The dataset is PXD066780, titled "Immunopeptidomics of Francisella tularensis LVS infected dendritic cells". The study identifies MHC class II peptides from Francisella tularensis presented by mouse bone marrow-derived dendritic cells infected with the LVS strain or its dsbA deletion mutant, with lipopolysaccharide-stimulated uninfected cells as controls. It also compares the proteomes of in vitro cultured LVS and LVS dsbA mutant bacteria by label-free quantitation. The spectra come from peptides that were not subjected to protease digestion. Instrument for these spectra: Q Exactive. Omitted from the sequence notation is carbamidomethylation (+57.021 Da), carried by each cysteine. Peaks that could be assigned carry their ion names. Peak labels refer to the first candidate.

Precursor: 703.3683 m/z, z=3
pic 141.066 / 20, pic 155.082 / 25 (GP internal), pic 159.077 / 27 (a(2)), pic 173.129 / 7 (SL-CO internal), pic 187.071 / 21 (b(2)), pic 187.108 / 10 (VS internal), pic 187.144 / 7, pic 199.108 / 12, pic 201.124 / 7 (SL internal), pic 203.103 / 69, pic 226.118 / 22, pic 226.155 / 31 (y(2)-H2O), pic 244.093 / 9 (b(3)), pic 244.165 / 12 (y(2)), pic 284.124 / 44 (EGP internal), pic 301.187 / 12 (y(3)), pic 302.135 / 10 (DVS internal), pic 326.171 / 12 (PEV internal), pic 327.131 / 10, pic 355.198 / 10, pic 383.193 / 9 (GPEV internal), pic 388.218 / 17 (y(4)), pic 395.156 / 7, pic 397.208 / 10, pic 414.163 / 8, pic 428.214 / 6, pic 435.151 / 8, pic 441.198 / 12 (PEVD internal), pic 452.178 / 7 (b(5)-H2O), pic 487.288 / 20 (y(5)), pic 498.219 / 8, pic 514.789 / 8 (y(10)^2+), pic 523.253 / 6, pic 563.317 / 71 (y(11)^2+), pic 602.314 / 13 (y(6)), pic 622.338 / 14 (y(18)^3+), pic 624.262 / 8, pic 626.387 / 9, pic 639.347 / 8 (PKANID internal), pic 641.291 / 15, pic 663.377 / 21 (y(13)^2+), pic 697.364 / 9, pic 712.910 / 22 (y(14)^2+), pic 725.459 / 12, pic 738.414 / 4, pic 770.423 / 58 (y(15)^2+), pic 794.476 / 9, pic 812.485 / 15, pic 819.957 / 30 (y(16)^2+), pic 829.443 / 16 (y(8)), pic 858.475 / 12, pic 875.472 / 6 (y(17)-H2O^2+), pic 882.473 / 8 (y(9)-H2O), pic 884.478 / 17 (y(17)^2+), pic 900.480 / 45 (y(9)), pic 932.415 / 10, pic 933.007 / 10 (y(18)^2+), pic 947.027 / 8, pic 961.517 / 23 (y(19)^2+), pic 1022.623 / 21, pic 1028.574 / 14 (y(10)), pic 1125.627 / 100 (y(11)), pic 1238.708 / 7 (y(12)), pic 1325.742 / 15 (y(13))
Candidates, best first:
* GEGPEVDVSLPKANIDVSGPK (0.99)
Theoretical neutral mass: 2107.0797 Da
Precursor error: +1.6 ppm
Share of listed intensity explained: 70%
Backbone bonds with an ion: 17 of 20
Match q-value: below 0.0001
Source protein: AHNAK nucleoprotein (Ahnak, E9Q616)
Measured neutral mass: 2107.083 Da